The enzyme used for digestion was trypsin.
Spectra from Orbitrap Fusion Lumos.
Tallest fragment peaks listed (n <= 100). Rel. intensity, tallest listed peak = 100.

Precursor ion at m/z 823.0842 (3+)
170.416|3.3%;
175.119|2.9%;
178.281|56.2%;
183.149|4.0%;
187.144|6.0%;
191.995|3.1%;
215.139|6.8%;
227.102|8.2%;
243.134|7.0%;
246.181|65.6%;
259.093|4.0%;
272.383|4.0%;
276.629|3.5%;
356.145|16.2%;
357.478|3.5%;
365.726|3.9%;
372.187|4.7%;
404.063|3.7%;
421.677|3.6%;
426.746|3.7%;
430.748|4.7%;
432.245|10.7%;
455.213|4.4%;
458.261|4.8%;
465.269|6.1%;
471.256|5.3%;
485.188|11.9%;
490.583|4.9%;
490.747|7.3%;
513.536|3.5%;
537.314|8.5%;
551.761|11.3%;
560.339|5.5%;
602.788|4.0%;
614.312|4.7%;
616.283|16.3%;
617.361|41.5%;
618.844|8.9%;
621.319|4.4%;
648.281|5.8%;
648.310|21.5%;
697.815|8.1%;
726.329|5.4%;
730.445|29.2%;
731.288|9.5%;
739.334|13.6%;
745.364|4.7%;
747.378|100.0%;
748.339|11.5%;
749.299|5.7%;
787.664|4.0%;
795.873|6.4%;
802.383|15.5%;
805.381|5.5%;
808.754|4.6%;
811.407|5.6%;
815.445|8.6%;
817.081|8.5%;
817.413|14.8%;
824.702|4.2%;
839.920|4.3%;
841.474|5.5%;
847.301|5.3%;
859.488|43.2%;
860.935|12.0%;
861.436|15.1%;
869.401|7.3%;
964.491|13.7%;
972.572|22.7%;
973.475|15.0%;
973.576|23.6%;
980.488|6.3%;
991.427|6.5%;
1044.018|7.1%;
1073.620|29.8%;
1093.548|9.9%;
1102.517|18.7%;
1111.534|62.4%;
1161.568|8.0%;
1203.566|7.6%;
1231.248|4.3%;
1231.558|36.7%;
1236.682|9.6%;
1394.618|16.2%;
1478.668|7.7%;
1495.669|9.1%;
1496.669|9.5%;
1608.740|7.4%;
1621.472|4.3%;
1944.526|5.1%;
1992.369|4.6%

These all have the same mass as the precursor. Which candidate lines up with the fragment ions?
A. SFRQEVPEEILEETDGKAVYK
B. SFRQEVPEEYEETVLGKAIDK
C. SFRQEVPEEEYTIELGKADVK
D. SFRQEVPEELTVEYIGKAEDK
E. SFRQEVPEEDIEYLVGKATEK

SFRQEVPEEEYTIELGKADVK, choice C. Ion matches (b and y): 6 for A, 10 for B, 27 for C, 6 for D and 6 for E.

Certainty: 99%
Peaks accounted for:
- 187.144: int. TI-28
- 215.139: int. TI
- 227.102: int. PE
- 243.134: int. IE
- 246.181: y2
- 259.093: int. EE
- 356.145: int. PEE
- 365.726: y7(2+)
- 372.187: int. GKAD
- 432.245: y4
- 455.213: int. EVPE
- 485.188: int. PEEE
- 537.314: y10(2+)
- 551.761: b9(2+)
- 560.339: y5
- 616.283: b10(2+)
- 617.361: y6
- 618.844: y11(2+)
- 648.310: b5
- 697.815: b11(2+)
- 730.445: y7
- 739.334: b12-18(2+)
- 747.378: b6
- 748.339: b12(2+)
- 749.299: int. PEEEYT
- 795.873: b13-18(2+)
- 817.081: precursor-18(3+)
- 817.413: precursor-17(3+)
- 841.474: y8-18
- 859.488: y8
- 860.935: y15(2+)
- 861.436: y15(2+)+i
- 869.401: b14(2+)
- 972.572: y9
- 973.475: b8
- 973.576: y9+i
- 1073.620: y10
- 1102.517: b9
- 1111.534: b19(2+)
- 1203.566: a10
- 1231.558: b10
- 1236.682: y11
- 1394.618: b11
- 1495.669: b12
- 1496.669: b12+i
- 1608.740: b13